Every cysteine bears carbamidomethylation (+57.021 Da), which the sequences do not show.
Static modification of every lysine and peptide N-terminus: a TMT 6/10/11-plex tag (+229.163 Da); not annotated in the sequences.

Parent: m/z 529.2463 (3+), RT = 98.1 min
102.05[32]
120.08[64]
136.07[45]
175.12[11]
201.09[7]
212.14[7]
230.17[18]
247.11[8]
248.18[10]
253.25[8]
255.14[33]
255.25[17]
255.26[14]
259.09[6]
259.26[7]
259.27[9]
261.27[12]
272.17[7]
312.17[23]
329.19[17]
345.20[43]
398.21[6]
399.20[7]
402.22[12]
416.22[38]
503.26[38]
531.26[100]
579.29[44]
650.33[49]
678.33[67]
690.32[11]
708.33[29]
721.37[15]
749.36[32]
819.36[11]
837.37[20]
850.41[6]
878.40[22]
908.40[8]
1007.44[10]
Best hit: N[Deamidated]GEFAEEYSGPR, high, 99%
PTMs: deamidation on N1; Formula: C66[13C]4H101N16[15N]O25; Calculated mass: 1584.7259 Da; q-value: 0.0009; From protein: Protein disulfide-isomerase (MGAL_10B041861, A0A8B6G1S8); Protein positions: 100-111
Matched peaks: 531.26 b3 | 678.33 b4 | 120.08 immonium F | 650.33 a4 | 136.07 immonium Y | 579.29 y5 | 345.20 b1 | 503.26 a3 | 416.22 y4 | 255.14 y2-NH3 | 102.05 immonium E | 749.36 b5 | 708.33 y6 | 312.17 y3-NH3 | 878.40 b6 | 837.37 y7 | 230.17 tag ion | 329.19 y3 | 721.37 a5 | 402.22 b2 | 819.36 y7-H2O | 690.32 y6-H2O | 175.12 y1 | 1007.44 b7 | 908.40 y8 | 399.20 y4-NH3 | 201.09 internal-AE | 272.17 y2 | 850.41 a6 | 259.09 internal-EE | 398.21 y4-H2O

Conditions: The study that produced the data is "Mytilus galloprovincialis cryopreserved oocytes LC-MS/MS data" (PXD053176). The biological material was derived from Mytilus galloprovincialis. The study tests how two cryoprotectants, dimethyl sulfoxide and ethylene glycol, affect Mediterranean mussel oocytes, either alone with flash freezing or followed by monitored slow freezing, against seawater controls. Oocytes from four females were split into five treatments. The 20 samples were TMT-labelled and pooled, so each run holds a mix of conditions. For digestion, trypsin was used. The instrument used was LTQ Orbitrap Elite.